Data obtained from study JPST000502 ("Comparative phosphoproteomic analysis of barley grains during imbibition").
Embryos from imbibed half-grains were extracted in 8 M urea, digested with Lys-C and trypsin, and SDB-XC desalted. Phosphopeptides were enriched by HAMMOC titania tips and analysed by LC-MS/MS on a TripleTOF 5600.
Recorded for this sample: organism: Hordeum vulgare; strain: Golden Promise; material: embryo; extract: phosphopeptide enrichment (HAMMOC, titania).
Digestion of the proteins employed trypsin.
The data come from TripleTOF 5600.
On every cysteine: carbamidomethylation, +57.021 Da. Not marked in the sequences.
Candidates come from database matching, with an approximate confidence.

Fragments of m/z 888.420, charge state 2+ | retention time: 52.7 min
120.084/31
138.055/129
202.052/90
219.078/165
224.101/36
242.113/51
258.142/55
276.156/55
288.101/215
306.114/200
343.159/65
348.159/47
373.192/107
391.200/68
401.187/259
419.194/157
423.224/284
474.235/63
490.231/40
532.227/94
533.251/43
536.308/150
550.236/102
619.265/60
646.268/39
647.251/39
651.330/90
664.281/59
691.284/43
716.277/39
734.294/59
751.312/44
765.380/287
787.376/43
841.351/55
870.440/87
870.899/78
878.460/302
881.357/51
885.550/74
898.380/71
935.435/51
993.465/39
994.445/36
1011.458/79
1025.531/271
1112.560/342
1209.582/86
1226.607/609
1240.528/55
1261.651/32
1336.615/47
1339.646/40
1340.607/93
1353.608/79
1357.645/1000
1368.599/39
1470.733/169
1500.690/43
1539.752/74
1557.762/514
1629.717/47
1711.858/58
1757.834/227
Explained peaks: b2 219.078; b3-CH4SO 242.113; y2-H2O 258.142; y2 276.156; b3-H2O 288.101; b3 306.114; int. IND 343.159; int. M[+15.9949]SI 348.159; a4 391.200; b4-H2O 401.187; b4 419.194; y3 423.224; int. FIND 490.231; b5-H2O 532.227; y4 536.308; b5 550.236; b6-H2O 646.268; b6-NH3 647.251; y5 651.330; b6 664.281; b7-NH3 734.294; b7 751.312; y6 765.380; y7 878.460; b8-NH3 881.357; b8 898.380; b9-H2O 993.465; b9-NH3 994.445; b9 1011.458; y8 1025.531; y9 1112.560; y10-NH3 1209.582; y10 1226.607; b11 1240.528; y11-H2O 1339.646; y11-NH3 1340.607; b12 1353.608; y11 1357.645; y12 1470.733; b13 1500.690; y13-H2O 1539.752; y13 1557.762; b14 1629.717
Candidates, best first:
* AM[+15.9949]SIMNSFINDIFEK: firm, 99%
Calculated monoisotopic mass: 1774.8270 Da
Explained intensity: 82%
Backbone bonds with an ion: 13 of 14
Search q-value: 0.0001
Order taken from the database: A1-M2